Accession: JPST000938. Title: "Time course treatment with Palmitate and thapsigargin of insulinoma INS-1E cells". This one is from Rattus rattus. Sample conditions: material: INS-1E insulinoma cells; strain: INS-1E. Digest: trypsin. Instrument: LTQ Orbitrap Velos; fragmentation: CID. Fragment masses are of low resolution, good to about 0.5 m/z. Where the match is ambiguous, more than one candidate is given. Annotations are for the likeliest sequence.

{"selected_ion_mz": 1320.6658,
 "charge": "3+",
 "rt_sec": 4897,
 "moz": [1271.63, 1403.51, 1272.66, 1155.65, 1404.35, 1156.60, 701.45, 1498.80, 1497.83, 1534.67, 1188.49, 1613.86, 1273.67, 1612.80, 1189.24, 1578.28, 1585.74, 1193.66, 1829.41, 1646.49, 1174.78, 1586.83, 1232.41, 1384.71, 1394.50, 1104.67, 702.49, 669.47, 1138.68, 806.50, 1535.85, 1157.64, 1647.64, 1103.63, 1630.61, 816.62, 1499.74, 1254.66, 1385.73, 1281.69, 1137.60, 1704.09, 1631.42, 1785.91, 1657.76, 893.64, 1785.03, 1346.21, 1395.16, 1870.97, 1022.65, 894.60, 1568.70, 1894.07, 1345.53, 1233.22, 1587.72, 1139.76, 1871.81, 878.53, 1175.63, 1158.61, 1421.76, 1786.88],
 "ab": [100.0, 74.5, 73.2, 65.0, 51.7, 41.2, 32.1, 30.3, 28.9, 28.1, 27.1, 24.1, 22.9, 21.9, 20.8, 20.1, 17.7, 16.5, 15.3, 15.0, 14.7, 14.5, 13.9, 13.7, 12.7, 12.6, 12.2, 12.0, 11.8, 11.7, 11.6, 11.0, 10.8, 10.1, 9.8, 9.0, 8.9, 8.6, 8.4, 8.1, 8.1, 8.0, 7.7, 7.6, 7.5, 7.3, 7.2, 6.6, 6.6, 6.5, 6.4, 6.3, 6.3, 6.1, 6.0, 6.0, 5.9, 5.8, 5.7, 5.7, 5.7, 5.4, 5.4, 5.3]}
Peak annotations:
701.45	y5
1103.63	y9
1271.63	y11 +PA
1384.71	y12 +L
1497.83	y13 +L
1612.80	y14 +D
1785.03	y16 +GD
1188.49	y19^2 +ASK(itraq8)
1403.51	y23^2
1534.67	y25^2 +FD
1578.28	y26^2 +S
1646.49	y27^2 +H
669.47	b6
806.50	b7 +H
1155.65	b10 +SFD
1585.74	b14
1174.78	b19^2
1232.41	b20^2 +D
1630.61	b28^2
1254.66	y11-NH3
1022.65	b9-H2O
1137.60	b10-H2O
702.49	y5 13C
1156.60	b10 13C
1272.66	y11 13C
1385.73	y12 13C
1586.83	b14 13C
1613.86	y14 13C
1785.91	y16 13C
Peptide matches:
#1 (ac)-SAIQNLHSFDPFADASK(itraq8)GDDLLPAGTEDYIHIR [0.90]
Molecular formula: C169[13C]7H267N46[15N]O57; Calculated monoisotopic mass: 3958.9644 Da; Mass error: +2.8 ppm; Cleavages seen: 12 of 32; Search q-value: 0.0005; Protein: RCG33041, isoform CRA_a (Eif1, A6HJ23); Position in protein: 2-34; Neutral mass: 3958.976 Da; Stretches of unproven order: S1-L6, F9-D10, P11-D14, A15-K17, G18-D19, P23-A24, G25-D28, Y29-R33